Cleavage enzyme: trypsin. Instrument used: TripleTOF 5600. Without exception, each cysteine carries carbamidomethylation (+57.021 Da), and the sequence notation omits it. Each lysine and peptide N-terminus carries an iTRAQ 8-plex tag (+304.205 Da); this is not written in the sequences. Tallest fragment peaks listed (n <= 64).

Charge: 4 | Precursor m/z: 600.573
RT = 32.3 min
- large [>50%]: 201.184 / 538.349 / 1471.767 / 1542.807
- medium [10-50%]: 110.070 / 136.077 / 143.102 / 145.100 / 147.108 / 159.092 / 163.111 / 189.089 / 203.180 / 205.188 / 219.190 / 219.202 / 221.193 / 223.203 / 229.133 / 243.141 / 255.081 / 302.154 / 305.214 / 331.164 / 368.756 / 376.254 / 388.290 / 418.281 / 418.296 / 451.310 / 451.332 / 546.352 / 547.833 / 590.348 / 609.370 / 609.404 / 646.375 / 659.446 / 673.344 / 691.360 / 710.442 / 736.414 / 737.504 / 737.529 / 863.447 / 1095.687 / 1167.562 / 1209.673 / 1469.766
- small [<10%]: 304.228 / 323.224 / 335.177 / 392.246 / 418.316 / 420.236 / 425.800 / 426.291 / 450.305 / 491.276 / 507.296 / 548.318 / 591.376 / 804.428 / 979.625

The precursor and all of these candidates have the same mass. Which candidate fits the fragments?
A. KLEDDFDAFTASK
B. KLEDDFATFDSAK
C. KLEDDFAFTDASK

Best fit: A
Matched b and y ion counts: 12 for A, 7 for B and 8 for C.

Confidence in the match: near certain, 99%
Peak labels: 305.214: cleaved tag; 420.236: y5-H2O++; 425.800: b2++; 451.310: y1; 538.349: y2; 547.833: b4++; 591.376: y3-H2O; 609.404: y3; 710.442: y4; 736.414: b7++; 737.504: b1; 979.625: b3; 1209.673: b5; 1471.767: b7; 1542.807: b8